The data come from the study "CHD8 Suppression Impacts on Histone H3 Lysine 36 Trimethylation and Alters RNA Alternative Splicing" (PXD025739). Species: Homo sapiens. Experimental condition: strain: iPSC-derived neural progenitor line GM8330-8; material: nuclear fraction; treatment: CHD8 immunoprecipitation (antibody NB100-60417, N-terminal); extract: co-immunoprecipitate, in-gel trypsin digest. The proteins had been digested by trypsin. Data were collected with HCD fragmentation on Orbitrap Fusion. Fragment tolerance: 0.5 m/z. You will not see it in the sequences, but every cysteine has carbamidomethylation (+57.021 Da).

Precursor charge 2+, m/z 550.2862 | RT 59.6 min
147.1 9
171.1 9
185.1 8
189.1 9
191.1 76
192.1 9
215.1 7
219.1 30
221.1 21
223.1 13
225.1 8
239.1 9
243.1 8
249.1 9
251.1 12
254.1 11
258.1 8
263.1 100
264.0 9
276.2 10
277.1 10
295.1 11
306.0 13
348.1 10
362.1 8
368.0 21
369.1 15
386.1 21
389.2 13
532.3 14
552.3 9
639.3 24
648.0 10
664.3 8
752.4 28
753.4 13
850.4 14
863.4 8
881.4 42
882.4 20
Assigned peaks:
  147.1 y1
  191.1 a2
  219.1 b2
  276.2 y2
  348.1 b3
  389.2 y3
  552.3 y4
  639.3 y5
  752.4 y6
  753.4 y6 13C
  863.4 y7-H2O
  881.4 y7
  882.4 y7 13C
Proposed peptide: AFELSYLEK
Conf.: secure
Elemental formula: C52H78N10O16
Explained intensity: 42%
Cleavages seen: 7 of 8
Protein match: FH1/FH2 domain-containing protein 3 (FHOD3, Q2V2M9)
Residues: 1104-1112